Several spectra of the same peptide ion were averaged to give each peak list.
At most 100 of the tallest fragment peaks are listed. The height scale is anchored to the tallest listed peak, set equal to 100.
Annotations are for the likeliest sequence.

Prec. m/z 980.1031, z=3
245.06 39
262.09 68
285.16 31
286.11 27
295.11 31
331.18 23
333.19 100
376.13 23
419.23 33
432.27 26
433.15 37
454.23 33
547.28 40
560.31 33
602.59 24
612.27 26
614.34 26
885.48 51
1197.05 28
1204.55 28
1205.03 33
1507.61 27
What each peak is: b2-NH3 at 245.06, b2 at 262.09, int(NGL) at 285.16, int(NNG) at 286.11, y2 at 333.19, b3 at 376.13, y3 at 432.27, b4 at 433.15, int(PVEQ) at 454.23, y4 at 560.31, y7 at 885.48, y20 2+ at 1197.05
Ranking:
1. M(+15.99)NNGLVDASDFDDERN(+0.98)GWPVEQVWK (90%)
Modifications: oxidation on M1 and deamidation on N16 | Formula: C127H184N34O45S | Bond coverage: 8 of 24

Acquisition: The material is from Escherichia coli. The technique used to fragment the peptides was HCD.